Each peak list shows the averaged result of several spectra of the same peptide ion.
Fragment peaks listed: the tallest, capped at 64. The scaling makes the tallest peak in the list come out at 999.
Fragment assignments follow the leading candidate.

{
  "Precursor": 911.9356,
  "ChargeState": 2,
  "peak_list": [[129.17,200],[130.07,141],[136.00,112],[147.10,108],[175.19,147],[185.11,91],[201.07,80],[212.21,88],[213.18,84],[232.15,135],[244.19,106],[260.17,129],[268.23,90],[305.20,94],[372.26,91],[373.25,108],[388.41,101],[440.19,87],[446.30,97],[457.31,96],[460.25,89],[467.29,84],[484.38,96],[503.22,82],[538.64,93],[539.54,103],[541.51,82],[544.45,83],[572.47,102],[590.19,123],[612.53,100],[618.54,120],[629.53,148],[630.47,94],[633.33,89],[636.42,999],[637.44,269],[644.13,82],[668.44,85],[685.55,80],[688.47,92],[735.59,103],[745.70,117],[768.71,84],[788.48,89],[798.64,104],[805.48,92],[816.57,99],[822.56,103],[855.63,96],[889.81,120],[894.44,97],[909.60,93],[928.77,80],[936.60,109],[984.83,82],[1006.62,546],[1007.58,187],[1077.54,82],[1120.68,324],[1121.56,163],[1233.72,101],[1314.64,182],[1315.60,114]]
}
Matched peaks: 147.10 y1 +K; 305.20 y3 +GT; 636.42 y6 +PSF; 735.59 y7 +V; 822.56 y8 +S; 909.60 y9 +S; 1006.62 y10 +P; 1120.68 y11 +N; 1233.72 y12 +I; 260.17 b3 +MGA; 503.22 b5 +QD; 590.19 b6 +S; 129.17 y1-H2O; 805.48 y8-NH3; 232.15 a3; 637.44 y6 isotope; 1007.58 y10 isotope; 1121.56 y11 isotope
Leading candidate: MGAQDSINPSSVPSFGTK
Estimated probability: 99%
Other possibilities: nothing close
Modified residues: none | Chemical formula: C77H123N21O28S | Calculated monoisotopic mass: 1821.8567 Da | Bonds covered: 11 of 17 | Stretches of unproven order: M1-A3, Q4-D5, P13-F15, G16-T17

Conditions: The biological source of the sample is Zea mays. Fragmentation used: HCD. Fragment masses are of low resolution, good to about 0.5 m/z.